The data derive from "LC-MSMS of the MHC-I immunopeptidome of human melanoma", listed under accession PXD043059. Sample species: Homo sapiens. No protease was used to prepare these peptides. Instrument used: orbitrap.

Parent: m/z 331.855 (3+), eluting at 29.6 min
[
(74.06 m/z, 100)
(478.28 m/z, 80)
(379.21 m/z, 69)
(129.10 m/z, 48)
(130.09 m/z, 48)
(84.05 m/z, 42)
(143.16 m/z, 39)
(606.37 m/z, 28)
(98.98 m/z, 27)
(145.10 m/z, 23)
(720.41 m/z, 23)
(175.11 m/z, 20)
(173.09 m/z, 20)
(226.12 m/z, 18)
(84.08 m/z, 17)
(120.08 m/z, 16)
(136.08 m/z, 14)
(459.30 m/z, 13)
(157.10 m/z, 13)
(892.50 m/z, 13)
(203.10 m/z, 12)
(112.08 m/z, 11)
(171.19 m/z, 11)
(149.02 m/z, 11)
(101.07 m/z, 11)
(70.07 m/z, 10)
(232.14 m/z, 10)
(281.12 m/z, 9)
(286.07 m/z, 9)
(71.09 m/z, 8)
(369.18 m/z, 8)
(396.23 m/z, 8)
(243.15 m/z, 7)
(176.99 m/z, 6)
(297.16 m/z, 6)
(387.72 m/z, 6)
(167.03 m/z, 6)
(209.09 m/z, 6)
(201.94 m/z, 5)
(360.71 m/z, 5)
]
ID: TTANKVGRF
ID confidence: 0.99
Mods: none
Formula: C43H72N14O13
Matched intensity: 61%
Backbone bonds with an ion: 6 of 8
Protein's organism: Homo sapiens
Precursor neutral mass: 992.543 Da
Residues whose order the peaks leave open: G7-F9
Peak assignments:
a1: 74.06
y4: 478.28
y3: 379.21
internal-VG-CO: 129.10
y5: 606.37
internal-TA-CO: 145.10
y6: 720.41
a2: 175.11
internal-TA: 173.09
Imm-K-NH3: 84.08
Imm-F: 120.08
internal-VG: 157.10
y8: 892.50
b2: 203.10
y7 2+: 396.23
internal-NK: 243.15
y7-NH3 2+: 387.72
y6 2+: 360.71